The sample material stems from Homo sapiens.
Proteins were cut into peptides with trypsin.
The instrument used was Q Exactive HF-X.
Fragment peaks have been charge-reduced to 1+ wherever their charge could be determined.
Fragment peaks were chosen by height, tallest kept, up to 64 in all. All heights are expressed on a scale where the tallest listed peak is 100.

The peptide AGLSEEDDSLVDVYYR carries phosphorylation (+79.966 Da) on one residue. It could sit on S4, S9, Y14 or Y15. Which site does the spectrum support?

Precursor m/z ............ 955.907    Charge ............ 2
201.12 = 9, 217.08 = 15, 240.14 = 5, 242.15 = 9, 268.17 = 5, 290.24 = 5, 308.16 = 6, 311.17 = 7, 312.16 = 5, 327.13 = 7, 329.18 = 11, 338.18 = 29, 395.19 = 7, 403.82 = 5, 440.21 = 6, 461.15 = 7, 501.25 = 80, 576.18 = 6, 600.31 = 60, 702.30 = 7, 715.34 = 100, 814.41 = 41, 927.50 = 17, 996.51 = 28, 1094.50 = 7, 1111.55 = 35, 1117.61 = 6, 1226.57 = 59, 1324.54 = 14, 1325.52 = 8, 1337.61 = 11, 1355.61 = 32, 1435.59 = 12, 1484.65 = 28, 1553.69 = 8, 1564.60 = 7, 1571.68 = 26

S9, not S4, is consistent with b4 at 329.18, b7 at 702.30 and y10 at 1324.54. S9 accounts for y3 at 501.25, y4 at 600.31 and y5 at 715.34, which Y14 cannot do. For y3 at 501.25, y4 at 600.31 and y5 at 715.34, S9 gives a match and placement on Y15 gives none. The modification resides on S9; written in full, AGLSEEDDS[Phospho]LVDVYYR.

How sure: confident, 99%
Peak labels: internal LS at 201.12, internal SE at 217.08, b3 at 242.15, b4-H2O at 311.17, internal YY at 327.13, b4 at 329.18, y2 at 338.18, b5-H2O at 440.21, internal SEED at 461.15, y3 at 501.25, y4 at 600.31, b7 at 702.30, y5 at 715.34, y6 at 814.41, y7 at 927.50, y8-H3PO4 at 996.51, y8 at 1094.50, y9-H3PO4 at 1111.55, y10-H3PO4 at 1226.57, y10 at 1324.54, y10 iso1 at 1325.52, y11-H3PO4 at 1355.61, y11-H2O at 1435.59, y12-H3PO4 at 1484.65, y13-H3PO4 at 1571.68